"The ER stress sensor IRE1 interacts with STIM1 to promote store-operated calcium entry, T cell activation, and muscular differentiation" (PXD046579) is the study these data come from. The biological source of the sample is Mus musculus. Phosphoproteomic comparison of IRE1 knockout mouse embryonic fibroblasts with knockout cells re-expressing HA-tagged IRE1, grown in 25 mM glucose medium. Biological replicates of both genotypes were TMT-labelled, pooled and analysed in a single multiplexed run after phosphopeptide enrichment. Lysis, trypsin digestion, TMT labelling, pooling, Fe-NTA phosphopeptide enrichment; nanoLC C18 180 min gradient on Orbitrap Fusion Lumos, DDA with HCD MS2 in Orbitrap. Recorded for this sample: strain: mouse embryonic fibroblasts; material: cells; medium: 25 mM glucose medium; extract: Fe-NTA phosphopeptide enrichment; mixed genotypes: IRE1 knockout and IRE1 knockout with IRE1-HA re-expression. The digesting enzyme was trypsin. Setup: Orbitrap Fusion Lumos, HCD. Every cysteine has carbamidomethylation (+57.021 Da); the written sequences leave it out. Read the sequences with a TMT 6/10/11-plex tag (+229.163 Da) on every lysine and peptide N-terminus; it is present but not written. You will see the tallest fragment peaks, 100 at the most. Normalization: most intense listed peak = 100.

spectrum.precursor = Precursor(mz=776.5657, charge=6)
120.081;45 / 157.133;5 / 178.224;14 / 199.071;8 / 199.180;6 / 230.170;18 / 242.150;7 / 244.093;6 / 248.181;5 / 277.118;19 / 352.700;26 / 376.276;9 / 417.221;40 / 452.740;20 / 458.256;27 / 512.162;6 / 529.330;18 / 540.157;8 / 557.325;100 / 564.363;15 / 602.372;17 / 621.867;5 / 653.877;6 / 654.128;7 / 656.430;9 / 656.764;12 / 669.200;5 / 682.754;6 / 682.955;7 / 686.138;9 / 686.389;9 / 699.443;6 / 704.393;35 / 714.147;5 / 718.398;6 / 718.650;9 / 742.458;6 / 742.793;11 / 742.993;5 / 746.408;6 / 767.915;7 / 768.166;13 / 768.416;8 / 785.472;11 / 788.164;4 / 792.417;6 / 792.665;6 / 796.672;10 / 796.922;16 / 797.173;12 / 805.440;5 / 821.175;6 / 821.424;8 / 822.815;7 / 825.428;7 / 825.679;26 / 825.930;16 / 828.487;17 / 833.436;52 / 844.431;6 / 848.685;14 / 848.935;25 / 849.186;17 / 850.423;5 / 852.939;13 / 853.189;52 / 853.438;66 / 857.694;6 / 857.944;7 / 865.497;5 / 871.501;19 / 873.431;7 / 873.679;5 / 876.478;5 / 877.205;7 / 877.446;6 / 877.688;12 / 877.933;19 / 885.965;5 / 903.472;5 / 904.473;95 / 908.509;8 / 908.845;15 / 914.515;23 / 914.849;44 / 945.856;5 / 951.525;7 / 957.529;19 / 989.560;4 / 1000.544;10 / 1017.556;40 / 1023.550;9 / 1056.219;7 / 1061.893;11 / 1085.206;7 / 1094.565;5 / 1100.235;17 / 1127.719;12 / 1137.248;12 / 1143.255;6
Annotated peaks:
376.276 y1
602.372 y3
1127.719 y6
564.363 y6 2+
742.993 y7 2+
656.430 y11 3+
699.443 y12 3+
742.458 y13 3+
785.472 y14 3+
828.487 y15 3+
871.501 y16 3+
914.515 y17 3+
957.529 y18 3+
1000.544 y19 3+
1056.219 y20 3+
458.256 b3
557.325 b4
704.393 b5
833.436 b6
904.473 b7
1017.556 b8
686.389 b5-H2O
529.330 a4
805.440 a6
876.478 a7
989.560 a8
120.081 immonium F
230.170 intact tag
656.764 y11 3+ isotope
742.793 y13 3+ isotope
914.849 y17 3+ isotope
Match: GGNVFEALIQDDS[Phospho]EEEEEEEENRVLKPAKPEK
How sure: very high, 99%
Share of listed intensity explained: 47%; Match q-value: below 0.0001; From protein: ATP-binding cassette sub-family F member 1 (Abcf1, Q6P542); Residues: 126-157; Protein's organism: Mus musculus; Precursor neutral mass: 4653.351 Da; Order taken from the database: G1-N3, I9-D12, N22-L25, P27-K29, P30-E31